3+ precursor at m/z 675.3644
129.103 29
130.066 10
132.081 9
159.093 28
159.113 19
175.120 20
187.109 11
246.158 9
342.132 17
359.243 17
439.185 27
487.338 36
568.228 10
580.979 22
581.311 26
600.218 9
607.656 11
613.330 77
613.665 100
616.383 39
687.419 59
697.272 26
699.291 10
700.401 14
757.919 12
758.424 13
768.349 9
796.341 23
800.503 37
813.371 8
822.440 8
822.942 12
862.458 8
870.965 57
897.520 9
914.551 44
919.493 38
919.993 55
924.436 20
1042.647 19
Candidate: VSPPEDEEVKNLAEKLAR 0.99
PTMs: none | Formula: C87H146N24O31 | Calculated mass: 2023.0586 Da | From protein: SURP and G-patch domain-containing protein 1 (SUGP1, Q8IWZ8) | Observed mass: 2023.071 Da
Explained peaks:
159.113 → a2
175.120 → y1
187.109 → b2
246.158 → y2
342.132 → internal-PED
359.243 → y3
439.185 → internal-PPED
487.338 → y4
568.228 → internal-PPEDE
580.979 → y15+++
581.311 → y15+++ isotope
600.218 → internal-PEDEE
613.330 → y16+++
613.665 → y16+++ isotope
616.383 → y5
687.419 → y6
697.272 → internal-PPEDEE
699.291 → internal-PEDEEV
700.401 → y12++
757.919 → y13++
758.424 → y13++ isotope
800.503 → y7
822.440 → y14++
822.942 → y14++ isotope
862.458 → y15-NH3++
870.965 → y15++
897.520 → y8-NH3
914.551 → y8
919.493 → y16++
919.993 → y16++ isotope
1042.647 → y9

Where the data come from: The material is from Homo sapiens. Proteolysis was carried out with trypsin. Fragment ions were generated by HCD.